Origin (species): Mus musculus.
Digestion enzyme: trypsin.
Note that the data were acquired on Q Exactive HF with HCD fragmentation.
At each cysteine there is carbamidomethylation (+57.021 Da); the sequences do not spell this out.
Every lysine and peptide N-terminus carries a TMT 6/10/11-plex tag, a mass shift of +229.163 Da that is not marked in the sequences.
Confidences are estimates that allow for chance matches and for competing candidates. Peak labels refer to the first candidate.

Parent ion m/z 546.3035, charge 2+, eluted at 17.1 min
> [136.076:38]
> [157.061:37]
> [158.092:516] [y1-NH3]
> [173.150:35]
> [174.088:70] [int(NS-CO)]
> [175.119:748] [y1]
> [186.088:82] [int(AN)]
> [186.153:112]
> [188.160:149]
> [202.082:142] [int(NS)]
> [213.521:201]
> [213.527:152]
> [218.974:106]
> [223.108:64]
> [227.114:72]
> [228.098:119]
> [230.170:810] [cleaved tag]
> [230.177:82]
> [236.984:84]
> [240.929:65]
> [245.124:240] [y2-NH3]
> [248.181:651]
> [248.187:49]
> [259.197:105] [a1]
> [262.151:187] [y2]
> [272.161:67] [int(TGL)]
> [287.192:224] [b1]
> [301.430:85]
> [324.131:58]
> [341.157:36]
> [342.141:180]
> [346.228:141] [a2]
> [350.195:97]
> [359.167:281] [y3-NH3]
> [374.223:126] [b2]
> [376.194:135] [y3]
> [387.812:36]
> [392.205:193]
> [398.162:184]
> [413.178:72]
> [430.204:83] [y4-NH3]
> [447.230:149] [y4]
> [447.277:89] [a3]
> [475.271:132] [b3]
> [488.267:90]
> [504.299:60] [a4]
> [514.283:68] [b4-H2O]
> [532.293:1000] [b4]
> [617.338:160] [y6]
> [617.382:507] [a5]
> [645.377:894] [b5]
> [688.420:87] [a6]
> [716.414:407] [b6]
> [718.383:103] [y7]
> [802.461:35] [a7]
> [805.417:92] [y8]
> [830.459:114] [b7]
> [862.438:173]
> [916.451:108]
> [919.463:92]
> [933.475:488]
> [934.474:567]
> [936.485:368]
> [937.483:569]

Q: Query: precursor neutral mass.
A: M = (m/z − 1.00728) × 2 = 1090.592 Da.

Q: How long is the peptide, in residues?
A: Length: 9 residues.

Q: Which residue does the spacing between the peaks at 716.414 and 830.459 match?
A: The difference is 114.045, which corresponds to asparagine (N), residue mass 114.043.

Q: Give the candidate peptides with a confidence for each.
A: {"GSTGLANSR": 0.99}

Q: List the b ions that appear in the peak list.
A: b1, b2, b3, b4, b5, b6 and b7.